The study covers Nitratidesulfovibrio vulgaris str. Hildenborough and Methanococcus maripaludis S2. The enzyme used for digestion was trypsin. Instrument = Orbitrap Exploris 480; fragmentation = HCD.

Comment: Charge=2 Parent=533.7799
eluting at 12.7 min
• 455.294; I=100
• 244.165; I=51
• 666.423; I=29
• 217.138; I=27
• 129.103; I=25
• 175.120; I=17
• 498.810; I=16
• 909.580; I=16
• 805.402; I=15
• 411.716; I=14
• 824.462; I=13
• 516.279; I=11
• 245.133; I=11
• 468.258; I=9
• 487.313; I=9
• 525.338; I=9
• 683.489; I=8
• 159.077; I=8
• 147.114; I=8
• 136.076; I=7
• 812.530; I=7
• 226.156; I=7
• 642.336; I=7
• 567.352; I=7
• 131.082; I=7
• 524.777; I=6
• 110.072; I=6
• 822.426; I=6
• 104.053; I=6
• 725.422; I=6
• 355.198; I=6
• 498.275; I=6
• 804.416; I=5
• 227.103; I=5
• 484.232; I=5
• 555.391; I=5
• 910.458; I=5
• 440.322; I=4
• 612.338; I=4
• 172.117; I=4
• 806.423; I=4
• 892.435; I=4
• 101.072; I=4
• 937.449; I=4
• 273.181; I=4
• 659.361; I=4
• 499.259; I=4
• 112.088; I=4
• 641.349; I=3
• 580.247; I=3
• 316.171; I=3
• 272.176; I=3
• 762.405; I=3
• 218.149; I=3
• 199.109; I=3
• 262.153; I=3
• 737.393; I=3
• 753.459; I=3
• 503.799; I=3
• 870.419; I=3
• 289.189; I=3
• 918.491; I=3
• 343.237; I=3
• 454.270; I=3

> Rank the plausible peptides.
MLYGDGVRR
Probability correct: 99%
Other contenders: none found

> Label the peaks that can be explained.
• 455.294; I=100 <?>
• 244.165; I=51 <?>
• 666.423; I=29 <?>
• 217.138; I=27 <a(2)>
• 129.103; I=25 <?>
• 175.120; I=17 <y(1)>
• 498.810; I=16 <?>
• 909.580; I=16 <?>
• 805.402; I=15 <y(7)-NH3>
• 411.716; I=14 <y(7)²⁺>
• 824.462; I=13 <?>
• 516.279; I=11 <?>
• 245.133; I=11 <b(2)>
• 468.258; I=9 <y(8)²⁺>
• 487.313; I=9 <y(4)>
• 525.338; I=9 <?>
• 683.489; I=8 <?>
• 159.077; I=8 <?>
• 147.114; I=8 <?>
• 136.076; I=7 <Imm-Y>
• 812.530; I=7 <?>
• 226.156; I=7 <?>
• 642.336; I=7 <y(6)-NH3>
• 567.352; I=7 <?>
• 131.082; I=7 <?>
• 524.777; I=6 <precursor-H2O²⁺>
• 110.072; I=6 <?>
• 822.426; I=6 <y(7)>
• 104.053; I=6 <Imm-M>
• 725.422; I=6 <?>
• 355.198; I=6 <?>
• 498.275; I=6 <?>
• 804.416; I=5 <y(7)-H2O>
• 227.103; I=5 <?>
• 484.232; I=5 <?>
• 555.391; I=5 <?>
• 910.458; I=5 <?>
• 440.322; I=4 <?>
• 612.338; I=4 <?>
• 172.117; I=4 <?>
• 806.423; I=4 <?>
• 892.435; I=4 <b(8)>
• 101.072; I=4 <?>
• 937.449; I=4 <?>
• 273.181; I=4 <?>
• 659.361; I=4 <y(6)>
• 499.259; I=4 <?>
• 112.088; I=4 <Imm-R-NH3>
• 641.349; I=3 <y(6)-H2O>
• 580.247; I=3 <b(5)>
• 316.171; I=3 <?>
• 272.176; I=3 <?>
• 762.405; I=3 <?>
• 218.149; I=3 <?>
• 199.109; I=3 <?>
• 262.153; I=3 <?>
• 737.393; I=3 <?>
• 753.459; I=3 <?>
• 503.799; I=3 <?>
• 870.419; I=3 <?>
• 289.189; I=3 <?>
• 918.491; I=3 <y(8)-NH3>
• 343.237; I=3 <?>
• 454.270; I=3 <?>

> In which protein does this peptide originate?
Conserved domain protein (DVU_1985, Q72AK7, Nitratidesulfovibrio vulgaris), residues 54 to 62.

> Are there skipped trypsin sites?
1; cleavage was missed after R8.

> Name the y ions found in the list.
y1, y4, y6, y7 and y8.